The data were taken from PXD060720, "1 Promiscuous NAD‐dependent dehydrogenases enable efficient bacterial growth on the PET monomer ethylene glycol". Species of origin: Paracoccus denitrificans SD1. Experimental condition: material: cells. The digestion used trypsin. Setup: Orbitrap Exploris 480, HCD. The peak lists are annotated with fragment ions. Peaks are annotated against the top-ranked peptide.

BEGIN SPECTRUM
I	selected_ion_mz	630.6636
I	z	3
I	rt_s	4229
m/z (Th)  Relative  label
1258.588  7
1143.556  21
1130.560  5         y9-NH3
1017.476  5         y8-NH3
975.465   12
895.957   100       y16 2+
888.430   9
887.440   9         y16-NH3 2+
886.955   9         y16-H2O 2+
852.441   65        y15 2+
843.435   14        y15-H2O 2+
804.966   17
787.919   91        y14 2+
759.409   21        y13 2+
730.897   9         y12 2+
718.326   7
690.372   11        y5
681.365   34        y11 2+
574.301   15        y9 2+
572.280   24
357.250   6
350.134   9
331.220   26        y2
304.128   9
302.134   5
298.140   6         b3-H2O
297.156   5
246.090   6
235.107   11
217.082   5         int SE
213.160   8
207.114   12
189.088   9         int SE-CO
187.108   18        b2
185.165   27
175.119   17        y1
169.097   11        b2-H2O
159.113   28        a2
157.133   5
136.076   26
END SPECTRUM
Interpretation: VSEGGVTLITQDMLDRR [99%]
Formula: C78H136N24O28S
Precursor mass error: +0.7 ppm
Explained intensity: 69%
Bonds covered: 10 of 16
Protein match: Glucose-1-phosphate adenylyltransferase (glgC, A1BAE7)
Location: 400-416
Species: Paracoccus denitrificans
Measured neutral mass: 1888.969 Da
Apparently also in the isolation window: IVSFSVDPASGLSDFHGR, 3+, precursor 630.98. Ions: b2 = 213.16, y6 = 718.33, y8 = 888.43, y9 = 975.47, y11 = 1143.56, y12 = 1258.59